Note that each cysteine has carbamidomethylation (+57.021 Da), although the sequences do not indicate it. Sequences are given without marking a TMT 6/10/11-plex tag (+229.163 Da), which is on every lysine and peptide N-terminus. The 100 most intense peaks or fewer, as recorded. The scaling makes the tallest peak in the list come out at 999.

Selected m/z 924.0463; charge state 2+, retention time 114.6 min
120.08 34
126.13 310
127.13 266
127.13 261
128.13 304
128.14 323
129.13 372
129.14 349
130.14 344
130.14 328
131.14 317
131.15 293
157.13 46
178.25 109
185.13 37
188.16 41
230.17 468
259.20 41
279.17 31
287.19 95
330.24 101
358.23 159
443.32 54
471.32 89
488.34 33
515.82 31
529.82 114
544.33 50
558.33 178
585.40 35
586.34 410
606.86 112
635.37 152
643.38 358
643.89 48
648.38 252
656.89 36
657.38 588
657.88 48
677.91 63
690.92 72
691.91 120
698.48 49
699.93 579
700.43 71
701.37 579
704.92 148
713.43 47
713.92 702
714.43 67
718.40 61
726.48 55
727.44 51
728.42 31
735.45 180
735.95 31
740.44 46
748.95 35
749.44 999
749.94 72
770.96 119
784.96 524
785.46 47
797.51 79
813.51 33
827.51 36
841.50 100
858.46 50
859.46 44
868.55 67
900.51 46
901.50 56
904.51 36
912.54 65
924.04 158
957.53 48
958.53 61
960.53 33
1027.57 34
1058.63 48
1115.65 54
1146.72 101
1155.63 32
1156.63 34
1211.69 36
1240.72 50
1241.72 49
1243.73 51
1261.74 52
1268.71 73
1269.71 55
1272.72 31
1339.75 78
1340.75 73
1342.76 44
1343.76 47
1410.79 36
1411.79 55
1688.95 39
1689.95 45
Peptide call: GALDDKGPTLAALF 99%
Modified residues: only the fixed ones
Calculated monoisotopic mass: 1846.0606 Da
Intensity explained: 71%
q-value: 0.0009
Species: Desulfitobacterium hafniense
Cleavage: one end was not made by the enzyme
Order not fixed by the main ion series: none
Peak identities:
m/z 120.08: imm(F)
m/z 126.13: tag reporter
m/z 127.13: tag reporter
m/z 127.13: tag reporter
m/z 128.13: tag reporter
m/z 128.14: tag reporter
m/z 129.13: tag reporter
m/z 129.14: tag reporter
m/z 130.14: tag reporter
m/z 130.14: tag reporter
m/z 131.14: tag reporter
m/z 131.15: tag reporter
m/z 157.13: internal-AL-CO
m/z 185.13: internal-AL
m/z 230.17: tag ion
m/z 259.20: a1
m/z 279.17: y2
m/z 287.19: b1
m/z 330.24: a2
m/z 358.23: b2
m/z 443.32: a3
m/z 471.32: b3
m/z 558.33: b7²⁺
m/z 586.34: b4
m/z 606.86: b8²⁺
m/z 648.38: b9-H2O²⁺
m/z 657.38: b9²⁺
m/z 657.88: b9²⁺ 13C
m/z 701.37: b5
m/z 704.92: b10-H2O²⁺
m/z 713.92: b10²⁺
m/z 714.43: b10²⁺ 13C
m/z 740.44: b11-H2O²⁺
m/z 749.44: b11²⁺
m/z 749.94: b11²⁺ 13C
m/z 784.96: b12²⁺
m/z 785.46: b12²⁺ 13C
m/z 841.50: b13²⁺
m/z 924.04: prec²⁺
m/z 1058.63: b6
m/z 1115.65: b7
m/z 1146.72: y9
m/z 1243.73: y10-H2O
m/z 1261.74: y10

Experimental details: Source species: Desulfitobacterium hafniense DCB-2. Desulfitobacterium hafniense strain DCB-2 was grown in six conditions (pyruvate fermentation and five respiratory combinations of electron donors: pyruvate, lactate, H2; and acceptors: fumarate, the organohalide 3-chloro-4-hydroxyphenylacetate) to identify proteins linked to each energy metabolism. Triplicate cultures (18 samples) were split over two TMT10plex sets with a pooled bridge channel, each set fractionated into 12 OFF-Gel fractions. Experimental condition: strain: DCB-2; material: cells; extract: OFF-Gel peptide fraction; fraction: 01. Protein digestion was performed with trypsin. How were the spectra acquired? On Orbitrap Fusion Lumos, using HCD.